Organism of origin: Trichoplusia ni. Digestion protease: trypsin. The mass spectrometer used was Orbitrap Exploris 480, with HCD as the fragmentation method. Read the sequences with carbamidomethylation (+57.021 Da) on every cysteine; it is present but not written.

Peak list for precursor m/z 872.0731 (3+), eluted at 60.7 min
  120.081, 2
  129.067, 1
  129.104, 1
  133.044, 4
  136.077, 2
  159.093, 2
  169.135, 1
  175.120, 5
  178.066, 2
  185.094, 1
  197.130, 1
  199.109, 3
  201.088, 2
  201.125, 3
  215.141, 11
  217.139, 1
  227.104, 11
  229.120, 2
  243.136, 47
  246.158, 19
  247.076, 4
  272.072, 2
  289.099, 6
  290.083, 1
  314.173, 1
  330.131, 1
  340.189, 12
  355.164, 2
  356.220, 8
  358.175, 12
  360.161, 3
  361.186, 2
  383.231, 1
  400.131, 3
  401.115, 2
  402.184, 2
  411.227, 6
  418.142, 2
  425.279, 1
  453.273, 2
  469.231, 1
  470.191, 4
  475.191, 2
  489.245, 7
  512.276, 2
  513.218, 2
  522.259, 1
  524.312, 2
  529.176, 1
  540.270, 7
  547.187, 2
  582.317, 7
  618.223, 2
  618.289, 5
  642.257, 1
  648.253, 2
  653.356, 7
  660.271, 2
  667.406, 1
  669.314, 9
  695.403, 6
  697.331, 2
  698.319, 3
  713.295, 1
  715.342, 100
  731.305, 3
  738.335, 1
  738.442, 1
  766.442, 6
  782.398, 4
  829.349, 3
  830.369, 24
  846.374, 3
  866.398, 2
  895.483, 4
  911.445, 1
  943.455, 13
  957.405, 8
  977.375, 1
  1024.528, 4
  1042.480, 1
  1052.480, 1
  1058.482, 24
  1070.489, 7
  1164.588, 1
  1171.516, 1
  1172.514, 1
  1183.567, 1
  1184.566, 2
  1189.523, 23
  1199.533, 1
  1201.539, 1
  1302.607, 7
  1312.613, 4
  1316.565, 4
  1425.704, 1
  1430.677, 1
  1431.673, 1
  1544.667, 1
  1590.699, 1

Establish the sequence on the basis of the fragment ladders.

For the precursor at m/z 872.0731 in charge state 3+, the neutral mass is 2613.197 Da.

y series read C-terminus first; origin at water plus a proton (19.018):
y1 175.120: +156.102 = R
y2 246.158: +71.038 = A
y3 361.186: +115.028 = D
y4 489.245: +128.059 = Q
y5 618.289: +129.044 = E
y6 715.342: +97.053 = P
y7 830.369: +115.027 = D
y8 943.455: +113.086 = L/I
y9 1058.482: +115.027 = D
y10 1189.523: +131.041 = M
y11 1302.607: +113.084 = L/I
y12 1430.677: +128.070 = Q
y13 1590.699: +160.022 = C(+57.02)
End of the y ladder to MH+: 1023.51 = a gap, not read here

b ladder, read from the N-terminal end, beginning with a proton (1.007):
b2 243.136: +242.129 = a gap that fits E + L/I, or K + N (order open)
b3 356.220: +113.084 = L/I
b4 453.273: +97.053 = P
b5 582.317: +129.044 = E
b6 695.403: +113.086 = L/I
b7 766.442: +71.039 = A
b8 895.483: +129.041 = E
b9 1024.528: +129.045 = E
b10 1184.566: +160.038 = C(+57.02)
b11 1312.613: +128.047 = Q
b12 1425.704: +113.091 = L/I

Together the steps give [242.129 Da]LPELAEECQLMDLDPEQDAR, with each open stretch written as its mass. Read L as L or I.

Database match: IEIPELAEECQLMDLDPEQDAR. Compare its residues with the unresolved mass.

- IE: calculated 242.127, observed 242.129
Its calculated mass is 2613.194 Da, and the precursor gives 2613.197.

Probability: 0.99
Peak labels:
y6 715.342
b2 243.136
y9 1058.482
y7 830.369
y10 1189.523
y2 246.158
y8 943.455
internal EIP 340.189
y6^2 358.175
internal PE 227.104
a2 215.141
internal PELAEE 669.314
b3 356.220
b5 582.317
internal PELAE 540.270
y4 489.245
y11 1302.607
b7 766.442
b6 695.403
internal CQ 289.099
internal PELA 411.227
y1 175.120
y5 618.289
imm. C(cam) 133.044
b8 895.483
b9 1024.528
internal MD 247.076
internal DPEQ 470.191
b11 1312.613
internal LMD 360.161
internal PE-CO 199.109
y6-NH3 698.319
internal DL-CO 201.125
internal ECQ-H2O 400.131
y3 361.186
internal MDLD 475.191
internal CQL 402.184
internal ECQ 418.142
b4 453.273
internal EC-H2O 272.072
internal AE 201.088
p-NH3^3 866.398
b10 1184.566
y6-H2O 697.331
internal PEQ 355.164
internal DL 229.120
internal EECQ 547.187
a4 425.279
a6 667.406
internal EIPE 469.231
y10-H2O isotope 1172.514
b12 1425.704
internal AEE 330.131
a7 738.442
internal ELA 314.173
y12 isotope 1431.673
y13 1590.699
y12 1430.677
y10-H2O 1171.516
internal EC 290.083